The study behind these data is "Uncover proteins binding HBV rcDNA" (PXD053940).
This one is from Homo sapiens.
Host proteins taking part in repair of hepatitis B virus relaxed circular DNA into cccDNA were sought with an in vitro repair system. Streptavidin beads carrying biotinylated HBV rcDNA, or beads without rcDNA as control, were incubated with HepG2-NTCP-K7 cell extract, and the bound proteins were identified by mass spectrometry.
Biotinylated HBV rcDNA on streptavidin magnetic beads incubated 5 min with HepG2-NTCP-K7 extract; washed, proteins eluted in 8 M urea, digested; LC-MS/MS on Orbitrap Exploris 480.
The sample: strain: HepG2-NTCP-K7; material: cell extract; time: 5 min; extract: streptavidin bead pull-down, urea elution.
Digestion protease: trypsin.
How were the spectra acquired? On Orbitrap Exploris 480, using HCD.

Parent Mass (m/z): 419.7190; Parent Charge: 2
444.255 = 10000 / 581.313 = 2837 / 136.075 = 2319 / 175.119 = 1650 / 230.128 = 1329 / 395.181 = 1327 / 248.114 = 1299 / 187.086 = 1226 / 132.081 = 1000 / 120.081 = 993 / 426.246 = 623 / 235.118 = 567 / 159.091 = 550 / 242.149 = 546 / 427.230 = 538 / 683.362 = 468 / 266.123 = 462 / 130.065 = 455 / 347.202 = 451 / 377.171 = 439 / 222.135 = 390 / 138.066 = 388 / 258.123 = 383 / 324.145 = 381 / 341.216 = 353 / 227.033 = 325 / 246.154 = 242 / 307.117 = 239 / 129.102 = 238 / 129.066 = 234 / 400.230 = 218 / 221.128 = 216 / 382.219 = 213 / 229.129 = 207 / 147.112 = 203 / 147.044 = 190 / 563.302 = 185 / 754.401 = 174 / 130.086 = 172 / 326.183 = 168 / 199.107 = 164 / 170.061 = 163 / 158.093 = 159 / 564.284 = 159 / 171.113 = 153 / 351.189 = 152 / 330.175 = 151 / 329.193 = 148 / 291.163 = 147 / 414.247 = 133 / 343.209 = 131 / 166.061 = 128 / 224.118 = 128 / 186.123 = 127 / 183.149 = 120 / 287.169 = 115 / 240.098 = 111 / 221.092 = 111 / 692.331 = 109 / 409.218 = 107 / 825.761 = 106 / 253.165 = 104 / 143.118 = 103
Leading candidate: AWHPTAR
How sure: confident
Molecular formula: C38H55N13O9
Calculated monoisotopic mass: 837.4246 Da
Precursor mass error: -1.3 ppm
Matched intensity: 61%
Termini: one end was not made by the enzyme
Stretches of unproven order: A1-W2
Annotated peaks:
175.12 y1
246.15 y2
347.20 y3
444.26 y4
581.31 y5
291.16 y5^2
258.12 b2
395.18 b3
158.09 y1-NH3
229.13 y2-NH3
329.19 y3-H2O
330.18 y3-NH3
426.25 y4-H2O
427.23 y4-NH3
563.30 y5-H2O
564.28 y5-NH3
377.17 b3-H2O
230.13 a2
171.11 internal-PT-CO
199.11 internal-PT
235.12 internal-HP
324.15 internal-WH
159.09 imm(W)